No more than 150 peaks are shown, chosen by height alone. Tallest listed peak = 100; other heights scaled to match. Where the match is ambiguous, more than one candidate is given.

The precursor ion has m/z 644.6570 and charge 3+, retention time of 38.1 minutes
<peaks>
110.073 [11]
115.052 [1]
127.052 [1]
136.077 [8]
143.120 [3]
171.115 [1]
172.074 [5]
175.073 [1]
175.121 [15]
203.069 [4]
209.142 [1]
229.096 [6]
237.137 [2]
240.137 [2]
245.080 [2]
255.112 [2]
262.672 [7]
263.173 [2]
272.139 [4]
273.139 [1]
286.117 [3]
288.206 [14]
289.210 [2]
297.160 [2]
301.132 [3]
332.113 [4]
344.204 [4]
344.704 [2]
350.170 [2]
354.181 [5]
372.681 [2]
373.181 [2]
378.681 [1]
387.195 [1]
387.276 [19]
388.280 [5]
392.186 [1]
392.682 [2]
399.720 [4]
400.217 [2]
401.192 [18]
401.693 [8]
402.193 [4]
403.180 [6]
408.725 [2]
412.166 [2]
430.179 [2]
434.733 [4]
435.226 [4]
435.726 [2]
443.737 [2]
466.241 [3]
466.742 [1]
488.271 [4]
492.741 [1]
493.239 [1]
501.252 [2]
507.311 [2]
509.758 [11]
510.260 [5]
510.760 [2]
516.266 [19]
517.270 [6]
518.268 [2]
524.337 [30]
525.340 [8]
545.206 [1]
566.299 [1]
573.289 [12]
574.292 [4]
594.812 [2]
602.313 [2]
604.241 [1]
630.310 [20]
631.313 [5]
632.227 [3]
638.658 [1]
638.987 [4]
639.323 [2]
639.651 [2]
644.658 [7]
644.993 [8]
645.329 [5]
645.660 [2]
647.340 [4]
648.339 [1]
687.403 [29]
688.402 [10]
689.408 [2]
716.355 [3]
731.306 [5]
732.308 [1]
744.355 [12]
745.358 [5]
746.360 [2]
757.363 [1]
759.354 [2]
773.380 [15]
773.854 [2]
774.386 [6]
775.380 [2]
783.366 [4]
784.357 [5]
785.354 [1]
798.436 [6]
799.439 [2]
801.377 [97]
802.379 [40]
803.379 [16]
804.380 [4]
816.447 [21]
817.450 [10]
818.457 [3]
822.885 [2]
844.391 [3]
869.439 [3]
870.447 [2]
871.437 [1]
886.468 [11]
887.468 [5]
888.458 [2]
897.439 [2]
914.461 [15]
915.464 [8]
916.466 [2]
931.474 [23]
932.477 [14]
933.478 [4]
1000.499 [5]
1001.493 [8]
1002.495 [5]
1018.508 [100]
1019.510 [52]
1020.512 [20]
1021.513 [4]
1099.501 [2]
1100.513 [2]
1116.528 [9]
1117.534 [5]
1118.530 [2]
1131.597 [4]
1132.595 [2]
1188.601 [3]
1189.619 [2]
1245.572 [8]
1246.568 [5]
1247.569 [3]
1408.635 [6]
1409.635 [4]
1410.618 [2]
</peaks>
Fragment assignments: 175.12 is y1 +R, 288.21 is y2 +I, 387.28 is y3 +V, 524.34 is y4 +H, 262.67 is y4++, 687.40 is y5 +Y, 344.20 is y5++, 816.45 is y6 +E, 408.73 is y6++, 931.47 is y7 +D, 466.24 is y7++, 1018.51 is y8 +S, 509.76 is y8++, 1131.60 is y9 +I, 566.30 is y9++, 594.81 is y10++ +G, 272.14 is b2 +RD, 403.18 is b3 +M, 516.27 is b4 +L, 573.29 is b5 +G, 630.31 is b6 +G, 744.36 is b7 +N, 372.68 is b7++, 801.38 is b8 +G, 401.19 is b8++, 914.46 is b9 +I, 1001.49 is b10 +S, 501.25 is b10++, 1116.53 is b11 +D, 1245.57 is b12 +E, 1408.64 is b13 +Y, 822.89 is b15++ +HV, 507.31 is y4-NH3, 798.44 is y6-H2O, 399.72 is y6-H2O++, 1000.50 is y8-H2O, 255.11 is b2-NH3, 783.37 is b8-H2O, 784.36 is b8-NH3, 392.19 is b8-H2O++, 392.68 is b8-NH3++, 897.44 is b9-NH3, 492.74 is b10-NH3++, 1099.50 is b11-NH3, 488.27 is a4, 602.31 is a6, 716.36 is a7, 773.38 is a8, 886.47 is a9, 638.66 is parent-H2O+++, 638.99 is parent-NH3+++, 644.66 is parent+++, 115.05 is internal GG, 143.12 is internal LG-CO, 171.12 is internal LG, 172.07 is internal GN, 175.07 is internal SD-CO, 203.07 is internal SD, 209.14 is internal HV-CO, 229.10 is internal GGN, 237.14 is internal HV, 245.08 is internal DE, 273.14 is internal YH-CO, 286.12 is internal GGNG, 301.13 is internal YH, 332.11 is internal SDE, 412.17 is internal EYH-H2O, 430.18 is internal EYH, 545.21 is internal DEYH, 110.07 is imm. H, 136.08 is imm. Y, 263.17 is y4++ 13C, 289.21 is y2 13C, 344.70 is y5++ 13C, 373.18 is b7++ 13C, 388.28 is y3 13C, 401.69 is b8++ 13C, 402.19 is b8++ 13C2, 466.74 is y7++ 13C, 493.24 is b10-NH3++ 13C, 510.26 is y8++ 13C, 510.76 is y8++ 13C2, 517.27 is b4 13C, 525.34 is y4 13C, 574.29 is b5 13C, 631.31 is b6 13C, 639.32 is parent-NH3+++ 13C, 644.99 is parent+++ 13C, 645.33 is parent+++ 13C2, 645.66 is parent+++ 13C3, 688.40 is y5 13C, 689.41 is y5 13C2, 745.36 is b7 13C, 746.36 is b7 13C2, 774.39 is a8 13C, 785.35 is b8-NH3 13C, 799.44 is y6-H2O 13C, 802.38 is b8 13C, 803.38 is b8 13C2, 804.38 is b8 13C3, 817.45 is y6 13C, 818.46 is y6 13C2, 887.47 is a9 13C, 915.46 is b9 13C, 916.47 is b9 13C2, 932.48 is y7 13C, 933.48 is y7 13C2, 1002.50 is b10 13C, 1019.51 is y8 13C, 1020.51 is y8 13C2, 1021.51 is y8 13C3, 1100.51 is b11-NH3 13C, 1117.53 is b11 13C, 1118.53 is b11 13C2, 1132.60 is y9 13C, 1246.57 is b12 13C, 1247.57 is b12 13C2, 1409.64 is b13 13C
Proposed sequence: RDMLGGNGISDEYHVIR
Assignment confidence: 99%
Modified residues: none | Molecular formula: C81H130N26O27S | Theoretical neutral mass: 1930.9319 Da | Precursor mass error: +8.9 ppm | Intensity explained: 93% | Bond coverage: 15 of 16 | Neutral mass: 1930.949 Da | Residues the ladder does not order: R1-D2

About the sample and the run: The material is from Homo sapiens. Fragmentation type: HCD.